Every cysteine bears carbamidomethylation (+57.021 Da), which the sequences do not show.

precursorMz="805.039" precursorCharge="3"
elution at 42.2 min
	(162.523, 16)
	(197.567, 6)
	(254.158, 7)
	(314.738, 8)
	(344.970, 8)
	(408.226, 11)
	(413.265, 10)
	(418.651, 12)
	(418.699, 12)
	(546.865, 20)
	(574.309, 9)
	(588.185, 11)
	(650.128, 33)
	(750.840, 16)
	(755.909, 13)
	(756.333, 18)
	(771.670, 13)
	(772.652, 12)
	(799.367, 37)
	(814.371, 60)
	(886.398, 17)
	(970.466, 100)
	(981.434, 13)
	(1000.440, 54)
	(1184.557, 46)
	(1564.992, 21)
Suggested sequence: RPESNSQSNTQDVGVYQDFNK (prob. 0.90)
Cleavages seen: 9 of 20; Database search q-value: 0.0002; Measured neutral mass: 2412.095 Da; Order taken from the database: R1-P2, E3-Q7, T10-Q11, D12-V13, Y16-D18, F19-K21
Explained peaks: 254.158 [b2+]; 408.226 [y3+]; 750.840 [b14++]; 799.367 [b7+]; 814.371 [y6+]; 886.398 [b8+]; 970.466 [y8+]; 1000.440 [b9+]; 1184.557 [y10+]

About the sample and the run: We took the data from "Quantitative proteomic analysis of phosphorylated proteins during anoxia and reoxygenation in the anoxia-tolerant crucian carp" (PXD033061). The sample is from Carassius carassius. The study asks how protein phosphorylation in the brain and liver of the anoxia-tolerant crucian carp changes during anoxia and reoxygenation. Fish were kept 5 days in normoxia, 5 days in anoxia, or 5 days in anoxia followed by 1 day of reoxygenation, and phosphopeptides were quantified label-free. This deposit holds only brain runs. The sample: material: brain; extract: phosphopeptides (TiO2 enrichment). The peptides come from proteins digested with trypsin. Instrument of acquisition: Q Exactive.